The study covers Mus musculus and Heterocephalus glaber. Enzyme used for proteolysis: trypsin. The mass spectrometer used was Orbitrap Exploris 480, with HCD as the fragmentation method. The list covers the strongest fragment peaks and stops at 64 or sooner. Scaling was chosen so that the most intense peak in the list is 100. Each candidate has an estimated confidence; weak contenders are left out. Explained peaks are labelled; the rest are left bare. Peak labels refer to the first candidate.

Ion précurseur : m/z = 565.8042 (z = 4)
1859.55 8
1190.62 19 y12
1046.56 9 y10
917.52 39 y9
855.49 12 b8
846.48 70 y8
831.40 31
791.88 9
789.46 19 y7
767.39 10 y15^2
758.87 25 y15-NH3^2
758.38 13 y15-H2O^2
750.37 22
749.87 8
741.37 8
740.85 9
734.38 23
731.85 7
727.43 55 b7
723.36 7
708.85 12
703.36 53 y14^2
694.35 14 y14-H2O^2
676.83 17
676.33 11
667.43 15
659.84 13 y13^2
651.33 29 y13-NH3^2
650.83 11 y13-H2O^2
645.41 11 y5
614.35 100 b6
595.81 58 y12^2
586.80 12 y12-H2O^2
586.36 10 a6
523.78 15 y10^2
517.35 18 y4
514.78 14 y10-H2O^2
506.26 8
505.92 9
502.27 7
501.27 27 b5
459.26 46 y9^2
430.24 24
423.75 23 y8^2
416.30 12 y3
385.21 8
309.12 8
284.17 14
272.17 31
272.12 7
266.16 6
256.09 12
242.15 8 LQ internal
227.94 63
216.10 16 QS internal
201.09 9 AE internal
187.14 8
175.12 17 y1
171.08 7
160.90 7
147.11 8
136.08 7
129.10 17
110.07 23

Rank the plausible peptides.
KTAAELLQSQGSQ(deam)AGGSQTLKR (high)

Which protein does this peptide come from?
Septin (GW7_07402, G5BU71, Heterocephalus glaber), residues 448 to 469 (other genes whose proteins hold it: 1).

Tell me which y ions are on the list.
y1, y3, y4, y5, y7, y8, y9, y10, y12, y13, y14 and y15.

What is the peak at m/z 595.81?
The ion observed at m/z 595.81 is y12^2. It represents the last 12 residues (GSQAGGSQTLKR), charge 2+.

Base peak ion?
The annotation at m/z 614.35 is b6, which stands for the first 6 residues (KTAAEL), charge 1+.